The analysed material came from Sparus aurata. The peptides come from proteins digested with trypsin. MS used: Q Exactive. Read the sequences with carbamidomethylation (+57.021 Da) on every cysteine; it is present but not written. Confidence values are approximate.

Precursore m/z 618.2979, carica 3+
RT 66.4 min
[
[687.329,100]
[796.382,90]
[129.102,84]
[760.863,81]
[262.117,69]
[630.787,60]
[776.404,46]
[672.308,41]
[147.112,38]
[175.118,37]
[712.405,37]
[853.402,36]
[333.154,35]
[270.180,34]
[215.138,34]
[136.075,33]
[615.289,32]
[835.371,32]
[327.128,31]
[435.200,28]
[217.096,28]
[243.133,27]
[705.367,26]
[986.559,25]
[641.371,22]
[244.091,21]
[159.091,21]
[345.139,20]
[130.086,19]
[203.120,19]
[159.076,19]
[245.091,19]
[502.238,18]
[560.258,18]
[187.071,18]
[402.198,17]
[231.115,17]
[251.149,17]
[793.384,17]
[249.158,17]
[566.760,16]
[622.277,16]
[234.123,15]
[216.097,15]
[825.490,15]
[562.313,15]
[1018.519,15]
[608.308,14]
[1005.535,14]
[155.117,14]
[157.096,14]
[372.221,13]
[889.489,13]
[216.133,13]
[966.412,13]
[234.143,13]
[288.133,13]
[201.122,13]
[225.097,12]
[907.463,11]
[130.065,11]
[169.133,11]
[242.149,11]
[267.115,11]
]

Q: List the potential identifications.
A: FNAFIQEAESRPQCR
Reliability: 0.99
Lower-ranked matches: none found

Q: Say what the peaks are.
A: 687.329 [y11++], 796.382 [y13++], 760.863 [y12++], 262.117 [b2], 630.787 [y10++], 175.118 [y1], 853.402 [y14++], 333.154 [b3], 245.091 [b2-NH3], 502.238 [y8++], 560.258 [y4], 402.198 [y6++], 566.760 [y9++], 622.277 [y10-NH3++], 234.123 [a2]

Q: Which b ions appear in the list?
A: b2 and b3.

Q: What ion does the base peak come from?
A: The m/z 687.329 peak is y11++, meaning the last 11 residues (IQEAESRPQCR), charge 2+.